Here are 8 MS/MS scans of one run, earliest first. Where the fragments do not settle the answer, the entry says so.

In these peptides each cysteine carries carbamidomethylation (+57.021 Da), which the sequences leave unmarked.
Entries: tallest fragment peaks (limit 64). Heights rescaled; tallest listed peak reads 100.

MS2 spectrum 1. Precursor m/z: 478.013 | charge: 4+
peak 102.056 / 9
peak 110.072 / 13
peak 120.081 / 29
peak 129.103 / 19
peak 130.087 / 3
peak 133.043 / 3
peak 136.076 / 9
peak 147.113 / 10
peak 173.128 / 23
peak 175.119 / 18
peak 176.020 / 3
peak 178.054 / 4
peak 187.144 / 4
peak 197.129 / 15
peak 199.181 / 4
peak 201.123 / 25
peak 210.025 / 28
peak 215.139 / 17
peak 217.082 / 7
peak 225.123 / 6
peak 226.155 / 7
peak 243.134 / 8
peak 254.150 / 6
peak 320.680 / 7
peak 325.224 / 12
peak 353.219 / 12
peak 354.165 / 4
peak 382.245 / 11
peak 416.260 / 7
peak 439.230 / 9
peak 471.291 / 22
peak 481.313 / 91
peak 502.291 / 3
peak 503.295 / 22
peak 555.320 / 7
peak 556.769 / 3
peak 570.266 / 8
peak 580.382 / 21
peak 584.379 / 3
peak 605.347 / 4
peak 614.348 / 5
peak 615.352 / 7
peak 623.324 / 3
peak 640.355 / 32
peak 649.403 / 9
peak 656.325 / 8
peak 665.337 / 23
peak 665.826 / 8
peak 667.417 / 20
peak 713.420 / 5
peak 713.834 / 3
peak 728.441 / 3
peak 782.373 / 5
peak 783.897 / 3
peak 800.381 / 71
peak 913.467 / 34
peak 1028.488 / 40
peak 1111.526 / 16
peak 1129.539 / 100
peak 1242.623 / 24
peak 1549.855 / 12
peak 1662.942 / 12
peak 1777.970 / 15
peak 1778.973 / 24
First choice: KPVGVVSLTDICHSLQR
Confidence: 99%
Elemental formula: C82H141N25O25S; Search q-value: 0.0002; From protein: CBS domain containing protein (ACA1_077280, L8GM13); Location: 299-315
Fragment assignments:
peak 102.056 / 9 "?"
peak 110.072 / 13 "immonium H"
peak 120.081 / 29 "?"
peak 129.103 / 19 "?"
peak 130.087 / 3 "?"
peak 133.043 / 3 "immonium C(cam)"
peak 136.076 / 9 "?"
peak 147.113 / 10 "?"
peak 173.128 / 23 "int. SL-28"
peak 175.119 / 18 "y_1"
peak 176.020 / 3 "?"
peak 178.054 / 4 "?"
peak 187.144 / 4 "int. LT-28"
peak 197.129 / 15 "int. PV"
peak 199.181 / 4 "?"
peak 201.123 / 25 "int. SL"
peak 210.025 / 28 "?"
peak 215.139 / 17 "int. LT"
peak 217.082 / 7 "int. TD"
peak 225.123 / 6 "?"
peak 226.155 / 7 "b_2"
peak 243.134 / 8 "?"
peak 254.150 / 6 "int. PVG"
peak 320.680 / 7 "y_5^2"
peak 325.224 / 12 "b_3"
peak 353.219 / 12 "int. PVGV"
peak 354.165 / 4 "?"
peak 382.245 / 11 "b_4"
peak 416.260 / 7 "y_3"
peak 439.230 / 9 "?"
peak 471.291 / 22 "?"
peak 481.313 / 91 "b_5"
peak 502.291 / 3 "?"
peak 503.295 / 22 "y_4"
peak 555.320 / 7 "?"
peak 556.769 / 3 "y_9-17^2"
peak 570.266 / 8 "?"
peak 580.382 / 21 "b_6"
peak 584.379 / 3 "?"
peak 605.347 / 4 "?"
peak 614.348 / 5 "?"
peak 615.352 / 7 "?"
peak 623.324 / 3 "y_5-17"
peak 640.355 / 32 "y_5"
peak 649.403 / 9 "b_7-18"
peak 656.325 / 8 "y_11-18^2"
peak 665.337 / 23 "y_11^2"
peak 665.826 / 8 "?"
peak 667.417 / 20 "b_7"
peak 713.420 / 5 "?"
peak 713.834 / 3 "?"
peak 728.441 / 3 "?"
peak 782.373 / 5 "y_6-18"
peak 783.897 / 3 "y_14-18^2"
peak 800.381 / 71 "y_6"
peak 913.467 / 34 "y_7"
peak 1028.488 / 40 "y_8"
peak 1111.526 / 16 "y_9-18"
peak 1129.539 / 100 "y_9"
peak 1242.623 / 24 "y_10"
peak 1549.855 / 12 "?"
peak 1662.942 / 12 "?"
peak 1777.970 / 15 "?"
peak 1778.973 / 24 "?"

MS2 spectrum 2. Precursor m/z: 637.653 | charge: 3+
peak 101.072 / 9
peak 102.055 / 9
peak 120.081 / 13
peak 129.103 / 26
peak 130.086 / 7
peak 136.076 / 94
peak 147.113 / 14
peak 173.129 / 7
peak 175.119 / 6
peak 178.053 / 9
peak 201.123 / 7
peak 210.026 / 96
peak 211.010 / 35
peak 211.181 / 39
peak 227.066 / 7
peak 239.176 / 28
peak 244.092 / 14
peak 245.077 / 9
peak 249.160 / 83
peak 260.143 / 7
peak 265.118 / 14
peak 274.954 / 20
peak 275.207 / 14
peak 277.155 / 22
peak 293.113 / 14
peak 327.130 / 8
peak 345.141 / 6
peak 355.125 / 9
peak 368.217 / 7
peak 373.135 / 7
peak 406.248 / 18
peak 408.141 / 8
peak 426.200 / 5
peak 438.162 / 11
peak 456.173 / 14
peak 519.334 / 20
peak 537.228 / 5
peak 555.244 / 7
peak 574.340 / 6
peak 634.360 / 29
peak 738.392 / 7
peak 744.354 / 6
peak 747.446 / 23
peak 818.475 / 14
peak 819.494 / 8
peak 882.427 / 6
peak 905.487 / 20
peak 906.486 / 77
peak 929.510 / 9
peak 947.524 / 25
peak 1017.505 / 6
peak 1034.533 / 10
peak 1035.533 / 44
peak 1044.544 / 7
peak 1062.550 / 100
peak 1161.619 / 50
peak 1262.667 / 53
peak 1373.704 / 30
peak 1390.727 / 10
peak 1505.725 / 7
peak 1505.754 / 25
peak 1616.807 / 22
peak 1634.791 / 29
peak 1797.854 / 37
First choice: IYEDQTVDEALDIMKK
Confidence: 99%
Elemental formula: C83H135N19O30S; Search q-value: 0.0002; From protein: CBS domain containing protein (ACA1_246090, L8GMN2); Location: 84-99
Fragment assignments:
peak 101.072 / 9 "immonium Q"
peak 102.055 / 9 "immonium E"
peak 120.081 / 13 "?"
peak 129.103 / 26 "y_1-18"
peak 130.086 / 7 "y_1-17"
peak 136.076 / 94 "immonium Y"
peak 147.113 / 14 "y_1"
peak 173.129 / 7 "int. TV-28"
peak 175.119 / 6 "?"
peak 178.053 / 9 "?"
peak 201.123 / 7 "int. TV"
peak 210.026 / 96 "?"
peak 211.010 / 35 "?"
peak 211.181 / 39 "?"
peak 227.066 / 7 "int. ED-18"
peak 239.176 / 28 "?"
peak 244.092 / 14 "int. DQ"
peak 245.077 / 9 "int. ED"
peak 249.160 / 83 "a_2"
peak 260.143 / 7 "int. MK"
peak 265.118 / 14 "int. YE-28"
peak 274.954 / 20 "?"
peak 275.207 / 14 "y_2"
peak 277.155 / 22 "b_2"
peak 293.113 / 14 "int. YE"
peak 327.130 / 8 "int. DQT-18"
peak 345.141 / 6 "int. DQT"
peak 355.125 / 9 "int. EDQ-18"
peak 368.217 / 7 "?"
peak 373.135 / 7 "int. EDQ"
peak 406.248 / 18 "y_3"
peak 408.141 / 8 "int. YED"
peak 426.200 / 5 "?"
peak 438.162 / 11 "?"
peak 456.173 / 14 "?"
peak 519.334 / 20 "y_4"
peak 537.228 / 5 "?"
peak 555.244 / 7 "?"
peak 574.340 / 6 "?"
peak 634.360 / 29 "y_5"
peak 738.392 / 7 "?"
peak 744.354 / 6 "?"
peak 747.446 / 23 "y_6"
peak 818.475 / 14 "y_7"
peak 819.494 / 8 "?"
peak 882.427 / 6 "?"
peak 905.487 / 20 "?"
peak 906.486 / 77 "?"
peak 929.510 / 9 "y_8-18"
peak 947.524 / 25 "y_8"
peak 1017.505 / 6 "?"
peak 1034.533 / 10 "?"
peak 1035.533 / 44 "?"
peak 1044.544 / 7 "y_9-18"
peak 1062.550 / 100 "y_9"
peak 1161.619 / 50 "y_10"
peak 1262.667 / 53 "y_11"
peak 1373.704 / 30 "y_12-17"
peak 1390.727 / 10 "y_12"
peak 1505.725 / 7 "?"
peak 1505.754 / 25 "y_13"
peak 1616.807 / 22 "?"
peak 1634.791 / 29 "y_14"
peak 1797.854 / 37 "y_15"

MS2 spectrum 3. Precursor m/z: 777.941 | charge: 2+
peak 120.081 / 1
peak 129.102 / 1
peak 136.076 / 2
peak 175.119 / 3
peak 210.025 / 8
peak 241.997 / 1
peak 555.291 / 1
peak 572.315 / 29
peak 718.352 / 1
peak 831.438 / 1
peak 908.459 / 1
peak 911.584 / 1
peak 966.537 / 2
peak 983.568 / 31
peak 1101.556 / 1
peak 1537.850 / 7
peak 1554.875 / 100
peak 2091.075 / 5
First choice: RLALPFAVDPNSVR
Confidence: 60%
Fragment assignments:
peak 120.081 / 1 "immonium F"
peak 129.102 / 1 "?"
peak 136.076 / 2 "?"
peak 175.119 / 3 "y_1"
peak 210.025 / 8 "?"
peak 241.997 / 1 "?"
peak 555.291 / 1 "y_5-17"
peak 572.315 / 29 "y_5"
peak 718.352 / 1 "?"
peak 831.438 / 1 "?"
peak 908.459 / 1 "?"
peak 911.584 / 1 "?"
peak 966.537 / 2 "b_9-17"
peak 983.568 / 31 "b_9"
peak 1101.556 / 1 "y_10"
peak 1537.850 / 7 "?"
peak 1554.875 / 100 "parent"
peak 2091.075 / 5 "?"

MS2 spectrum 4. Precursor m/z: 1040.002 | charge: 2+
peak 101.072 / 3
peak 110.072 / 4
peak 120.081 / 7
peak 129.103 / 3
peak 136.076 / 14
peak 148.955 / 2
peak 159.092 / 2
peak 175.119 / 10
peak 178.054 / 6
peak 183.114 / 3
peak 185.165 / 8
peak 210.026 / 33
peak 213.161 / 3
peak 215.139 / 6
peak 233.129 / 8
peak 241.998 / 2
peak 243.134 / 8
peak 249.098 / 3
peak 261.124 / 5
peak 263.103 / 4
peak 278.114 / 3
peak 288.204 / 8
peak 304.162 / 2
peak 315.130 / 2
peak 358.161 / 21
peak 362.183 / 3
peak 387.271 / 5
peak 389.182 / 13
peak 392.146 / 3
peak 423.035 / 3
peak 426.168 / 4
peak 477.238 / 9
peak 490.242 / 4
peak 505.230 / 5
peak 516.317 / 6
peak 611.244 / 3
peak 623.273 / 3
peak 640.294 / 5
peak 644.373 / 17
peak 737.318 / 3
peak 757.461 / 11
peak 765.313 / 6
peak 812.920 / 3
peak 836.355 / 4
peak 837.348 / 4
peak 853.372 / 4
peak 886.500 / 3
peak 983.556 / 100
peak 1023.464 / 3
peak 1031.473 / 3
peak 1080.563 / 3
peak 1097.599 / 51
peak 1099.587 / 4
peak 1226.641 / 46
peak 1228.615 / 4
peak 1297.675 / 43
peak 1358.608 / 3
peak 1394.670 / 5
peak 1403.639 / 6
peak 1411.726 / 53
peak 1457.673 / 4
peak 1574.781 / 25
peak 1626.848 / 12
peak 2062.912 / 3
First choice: LEDFYNAENPEIQEVLR
Confidence: 99%
Elemental formula: C92H139N23O32; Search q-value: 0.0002; From protein: Ubiquinolcytochrome c reductase complex 14 kDa protein (ACA1_037460, L8H0Y7); Location: 31-47
Fragment assignments:
peak 101.072 / 3 "immonium Q"
peak 110.072 / 4 "?"
peak 120.081 / 7 "immonium F"
peak 129.103 / 3 "?"
peak 136.076 / 14 "immonium Y"
peak 148.955 / 2 "?"
peak 159.092 / 2 "?"
peak 175.119 / 10 "y_1"
peak 178.054 / 6 "?"
peak 183.114 / 3 "?"
peak 185.165 / 8 "int. VL-28"
peak 210.026 / 33 "?"
peak 213.161 / 3 "int. VL"
peak 215.139 / 6 "a_2"
peak 233.129 / 8 "?"
peak 241.998 / 2 "?"
peak 243.134 / 8 "b_2"
peak 249.098 / 3 "?"
peak 261.124 / 5 "?"
peak 263.103 / 4 "int. DF"
peak 278.114 / 3 "int. YN"
peak 288.204 / 8 "y_2"
peak 304.162 / 2 "?"
peak 315.130 / 2 "int. NAE"
peak 358.161 / 21 "b_3"
peak 362.183 / 3 "?"
peak 387.271 / 5 "y_3"
peak 389.182 / 13 "?"
peak 392.146 / 3 "int. EDF"
peak 423.035 / 3 "?"
peak 426.168 / 4 "int. DFY"
peak 477.238 / 9 "a_4"
peak 490.242 / 4 "?"
peak 505.230 / 5 "b_4"
peak 516.317 / 6 "y_4"
peak 611.244 / 3 "?"
peak 623.273 / 3 "?"
peak 640.294 / 5 "?"
peak 644.373 / 17 "y_5"
peak 737.318 / 3 "?"
peak 757.461 / 11 "y_6"
peak 765.313 / 6 "b_6-17"
peak 812.920 / 3 "?"
peak 836.355 / 4 "b_7-17"
peak 837.348 / 4 "?"
peak 853.372 / 4 "b_7"
peak 886.500 / 3 "y_7"
peak 983.556 / 100 "y_8"
peak 1023.464 / 3 "?"
peak 1031.473 / 3 "?"
peak 1080.563 / 3 "y_9-17"
peak 1097.599 / 51 "y_9"
peak 1099.587 / 4 "?"
peak 1226.641 / 46 "y_10"
peak 1228.615 / 4 "?"
peak 1297.675 / 43 "y_11"
peak 1358.608 / 3 "?"
peak 1394.670 / 5 "?"
peak 1403.639 / 6 "?"
peak 1411.726 / 53 "y_12"
peak 1457.673 / 4 "?"
peak 1574.781 / 25 "y_13"
peak 1626.848 / 12 "?"
peak 2062.912 / 3 "?"

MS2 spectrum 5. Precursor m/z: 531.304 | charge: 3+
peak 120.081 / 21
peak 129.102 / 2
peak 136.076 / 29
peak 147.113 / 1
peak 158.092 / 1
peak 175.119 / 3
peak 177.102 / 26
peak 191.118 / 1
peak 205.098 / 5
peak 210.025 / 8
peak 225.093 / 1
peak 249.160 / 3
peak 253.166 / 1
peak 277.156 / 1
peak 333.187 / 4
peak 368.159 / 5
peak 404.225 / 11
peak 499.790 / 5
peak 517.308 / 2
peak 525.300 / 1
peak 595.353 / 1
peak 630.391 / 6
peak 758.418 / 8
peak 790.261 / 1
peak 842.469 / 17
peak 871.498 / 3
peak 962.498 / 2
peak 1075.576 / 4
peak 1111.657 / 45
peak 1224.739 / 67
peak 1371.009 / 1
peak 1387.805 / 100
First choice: GFYLLRPDLIATGR
Confidence: 99%
Elemental formula: C74H118N20O19; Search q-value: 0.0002; From protein: Glutamine synthetase (ACA1_037020, L8H280); Location: 249-262
Fragment assignments:
peak 120.081 / 21 "immonium F"
peak 129.102 / 2 "?"
peak 136.076 / 29 "immonium Y"
peak 147.113 / 1 "?"
peak 158.092 / 1 "y_1-17"
peak 175.119 / 3 "y_1"
peak 177.102 / 26 "a_2"
peak 191.118 / 1 "?"
peak 205.098 / 5 "b_2"
peak 210.025 / 8 "?"
peak 225.093 / 1 "?"
peak 249.160 / 3 "int. YL-28"
peak 253.166 / 1 "?"
peak 277.156 / 1 "int. YL"
peak 333.187 / 4 "y_3"
peak 368.159 / 5 "b_3"
peak 404.225 / 11 "y_4"
peak 499.790 / 5 "y_9^2"
peak 517.308 / 2 "y_5"
peak 525.300 / 1 "parent-18^3"
peak 595.353 / 1 "?"
peak 630.391 / 6 "y_6"
peak 758.418 / 8 "?"
peak 790.261 / 1 "?"
peak 842.469 / 17 "y_8"
peak 871.498 / 3 "?"
peak 962.498 / 2 "b_8"
peak 1075.576 / 4 "?"
peak 1111.657 / 45 "y_10"
peak 1224.739 / 67 "y_11"
peak 1371.009 / 1 "?"
peak 1387.805 / 100 "y_12"

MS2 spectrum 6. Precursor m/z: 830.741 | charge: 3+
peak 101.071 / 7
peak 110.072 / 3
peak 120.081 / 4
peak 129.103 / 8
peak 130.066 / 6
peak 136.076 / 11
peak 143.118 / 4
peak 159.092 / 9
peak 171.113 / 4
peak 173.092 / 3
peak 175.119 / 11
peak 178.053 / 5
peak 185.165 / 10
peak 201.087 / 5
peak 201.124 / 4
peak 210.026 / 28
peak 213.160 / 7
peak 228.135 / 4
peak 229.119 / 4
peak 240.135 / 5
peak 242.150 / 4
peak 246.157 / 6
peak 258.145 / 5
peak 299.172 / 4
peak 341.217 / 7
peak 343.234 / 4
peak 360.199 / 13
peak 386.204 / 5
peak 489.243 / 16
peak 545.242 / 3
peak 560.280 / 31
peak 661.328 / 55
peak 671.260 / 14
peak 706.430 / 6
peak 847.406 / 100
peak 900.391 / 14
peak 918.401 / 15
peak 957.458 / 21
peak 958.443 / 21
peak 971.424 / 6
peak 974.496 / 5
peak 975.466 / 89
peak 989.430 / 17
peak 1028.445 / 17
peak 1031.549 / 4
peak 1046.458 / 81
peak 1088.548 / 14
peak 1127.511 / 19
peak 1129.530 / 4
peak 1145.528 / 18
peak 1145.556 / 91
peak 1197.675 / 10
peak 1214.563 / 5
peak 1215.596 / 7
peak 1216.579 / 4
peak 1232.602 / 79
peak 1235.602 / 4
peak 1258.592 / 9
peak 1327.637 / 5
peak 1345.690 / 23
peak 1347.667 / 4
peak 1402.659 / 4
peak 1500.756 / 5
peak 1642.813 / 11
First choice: VLGCDGSGTAAGVISGIQWTAENAR
Confidence: 99%
Elemental formula: C104H168N32O37S; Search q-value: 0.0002; From protein: Peptidase S8 and S53 subtilisin kexin sedolisin, putative (ACA1_223330, L8GSQ9); Location: 227-251
Fragment assignments:
peak 101.071 / 7 "immonium Q"
peak 110.072 / 3 "?"
peak 120.081 / 4 "?"
peak 129.103 / 8 "?"
peak 130.066 / 6 "?"
peak 136.076 / 11 "?"
peak 143.118 / 4 "int. LG-28"
peak 159.092 / 9 "immonium W"
peak 171.113 / 4 "int. LG"
peak 173.092 / 3 "int. TA"
peak 175.119 / 11 "y_1"
peak 178.053 / 5 "?"
peak 185.165 / 10 "a_2"
peak 201.087 / 5 "int. AE"
peak 201.124 / 4 "int. IS"
peak 210.026 / 28 "?"
peak 213.160 / 7 "b_2"
peak 228.135 / 4 "int. AGV"
peak 229.119 / 4 "?"
peak 240.135 / 5 "int. ISG-18"
peak 242.150 / 4 "int. IQ"
peak 246.157 / 6 "y_2"
peak 258.145 / 5 "int. ISG"
peak 299.172 / 4 "int. GIQ"
peak 341.217 / 7 "int. AGVI"
peak 343.234 / 4 "?"
peak 360.199 / 13 "y_3"
peak 386.204 / 5 "int. SGIQ"
peak 489.243 / 16 "y_4"
peak 545.242 / 3 "b_5"
peak 560.280 / 31 "y_5"
peak 661.328 / 55 "y_6"
peak 671.260 / 14 "?"
peak 706.430 / 6 "?"
peak 847.406 / 100 "y_7"
peak 900.391 / 14 "b_10-18"
peak 918.401 / 15 "b_10"
peak 957.458 / 21 "y_8-18"
peak 958.443 / 21 "y_8-17"
peak 971.424 / 6 "b_11-18"
peak 974.496 / 5 "?"
peak 975.466 / 89 "y_8"
peak 989.430 / 17 "b_11"
peak 1028.445 / 17 "b_12-18"
peak 1031.549 / 4 "?"
peak 1046.458 / 81 "b_12"
peak 1088.548 / 14 "y_9"
peak 1127.511 / 19 "b_13-18"
peak 1129.530 / 4 "?"
peak 1145.528 / 18 "b_13"
peak 1145.556 / 91 "?"
peak 1197.675 / 10 "?"
peak 1214.563 / 5 "?"
peak 1215.596 / 7 "?"
peak 1216.579 / 4 "?"
peak 1232.602 / 79 "y_11"
peak 1235.602 / 4 "?"
peak 1258.592 / 9 "?"
peak 1327.637 / 5 "b_15-18"
peak 1345.690 / 23 "y_12"
peak 1347.667 / 4 "?"
peak 1402.659 / 4 "b_16"
peak 1500.756 / 5 "?"
peak 1642.813 / 11 "?"

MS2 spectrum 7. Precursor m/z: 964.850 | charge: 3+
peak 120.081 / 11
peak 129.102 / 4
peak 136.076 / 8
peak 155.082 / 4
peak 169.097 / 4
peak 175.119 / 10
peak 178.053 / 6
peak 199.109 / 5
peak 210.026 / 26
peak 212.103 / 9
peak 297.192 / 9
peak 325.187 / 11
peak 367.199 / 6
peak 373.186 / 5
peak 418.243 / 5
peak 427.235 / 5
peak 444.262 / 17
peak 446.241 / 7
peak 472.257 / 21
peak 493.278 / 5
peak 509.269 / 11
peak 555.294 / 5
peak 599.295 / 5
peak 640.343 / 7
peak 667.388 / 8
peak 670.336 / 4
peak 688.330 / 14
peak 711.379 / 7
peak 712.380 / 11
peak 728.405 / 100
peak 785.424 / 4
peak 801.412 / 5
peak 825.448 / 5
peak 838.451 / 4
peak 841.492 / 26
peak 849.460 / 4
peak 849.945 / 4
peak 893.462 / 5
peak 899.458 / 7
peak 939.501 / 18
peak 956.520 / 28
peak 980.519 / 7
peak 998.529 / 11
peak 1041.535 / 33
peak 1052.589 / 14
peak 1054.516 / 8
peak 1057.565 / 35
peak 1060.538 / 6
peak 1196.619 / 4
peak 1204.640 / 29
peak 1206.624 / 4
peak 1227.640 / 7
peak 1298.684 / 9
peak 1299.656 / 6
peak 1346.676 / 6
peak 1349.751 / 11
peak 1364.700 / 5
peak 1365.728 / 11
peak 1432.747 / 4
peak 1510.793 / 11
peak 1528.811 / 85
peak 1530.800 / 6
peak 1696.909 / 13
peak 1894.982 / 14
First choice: GPAFVPAATSVPTPAPGGLFTDIPNTQIR
Confidence: 99%
Elemental formula: C132H206N34O39; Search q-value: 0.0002; From protein: Acetyltransferase component of pyruvate dehydrogenase complex (ACA1_142390, L8HCS5); Location: 258-286
Fragment assignments:
peak 120.081 / 11 "immonium F"
peak 129.102 / 4 "?"
peak 136.076 / 8 "?"
peak 155.082 / 4 "b_2"
peak 169.097 / 4 "int. PA"
peak 175.119 / 10 "y_1"
peak 178.053 / 6 "?"
peak 199.109 / 5 "int. PT"
peak 210.026 / 26 "?"
peak 212.103 / 9 "int. PN"
peak 297.192 / 9 "?"
peak 325.187 / 11 "int. IPN"
peak 367.199 / 6 "int. PTPA"
peak 373.186 / 5 "b_4"
peak 418.243 / 5 "?"
peak 427.235 / 5 "?"
peak 444.262 / 17 "a_5"
peak 446.241 / 7 "?"
peak 472.257 / 21 "b_5"
peak 493.278 / 5 "int. PAPGGL"
peak 509.269 / 11 "?"
peak 555.294 / 5 "?"
peak 599.295 / 5 "?"
peak 640.343 / 7 "b_7"
peak 667.388 / 8 "?"
peak 670.336 / 4 "?"
peak 688.330 / 14 "?"
peak 711.379 / 7 "b_8"
peak 712.380 / 11 "?"
peak 728.405 / 100 "y_6"
peak 785.424 / 4 "?"
peak 801.412 / 5 "?"
peak 825.448 / 5 "?"
peak 838.451 / 4 "?"
peak 841.492 / 26 "y_7"
peak 849.460 / 4 "?"
peak 849.945 / 4 "?"
peak 893.462 / 5 "?"
peak 899.458 / 7 "b_10"
peak 939.501 / 18 "y_8-17"
peak 956.520 / 28 "y_8"
peak 980.519 / 7 "b_11-18"
peak 998.529 / 11 "b_11"
peak 1041.535 / 33 "?"
peak 1052.589 / 14 "?"
peak 1054.516 / 8 "?"
peak 1057.565 / 35 "y_9"
peak 1060.538 / 6 "?"
peak 1196.619 / 4 "b_13"
peak 1204.640 / 29 "y_10"
peak 1206.624 / 4 "?"
peak 1227.640 / 7 "?"
peak 1298.684 / 9 "?"
peak 1299.656 / 6 "?"
peak 1346.676 / 6 "?"
peak 1349.751 / 11 "?"
peak 1364.700 / 5 "b_15"
peak 1365.728 / 11 "?"
peak 1432.747 / 4 "?"
peak 1510.793 / 11 "y_14-18"
peak 1528.811 / 85 "y_14"
peak 1530.800 / 6 "?"
peak 1696.909 / 13 "y_16"
peak 1894.982 / 14 "y_18"

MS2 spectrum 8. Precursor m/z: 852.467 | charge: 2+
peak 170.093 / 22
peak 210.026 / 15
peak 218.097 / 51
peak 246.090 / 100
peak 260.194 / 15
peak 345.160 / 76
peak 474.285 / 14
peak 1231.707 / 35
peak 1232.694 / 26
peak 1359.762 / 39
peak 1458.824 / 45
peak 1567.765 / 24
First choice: NMVQETTSLLLDVLK
Confidence: 90%
Elemental formula: C74H130N18O25S; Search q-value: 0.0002; From protein: Clathrin heavy chain (ACA1_167070, L8H0U7); Location: 556-570
Fragment assignments:
peak 170.093 / 22 "?"
peak 210.026 / 15 "?"
peak 218.097 / 51 "a_2"
peak 246.090 / 100 "b_2"
peak 260.194 / 15 "y_2"
peak 345.160 / 76 "b_3"
peak 474.285 / 14 "y_4"
peak 1231.707 / 35 "y_11"
peak 1232.694 / 26 "?"
peak 1359.762 / 39 "y_12"
peak 1458.824 / 45 "y_13"
peak 1567.765 / 24 "?"

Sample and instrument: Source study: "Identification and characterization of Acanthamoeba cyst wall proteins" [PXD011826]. Organism: Acanthamoeba castellanii str. Neff. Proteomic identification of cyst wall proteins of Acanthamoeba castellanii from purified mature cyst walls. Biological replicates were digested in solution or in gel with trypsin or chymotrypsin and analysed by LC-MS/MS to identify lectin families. Cysts bead-beaten, cyst walls purified on Percoll gradient and membrane filtration, reduced, alkylated, trypsin or chymotrypsin digestion; C18 nanoUPLC, 2-40% ACN gradient 40 or 90 min, Q Exactive or Q Exactive HF, data-dependent. The protein sample was treated with trypsin for digestion.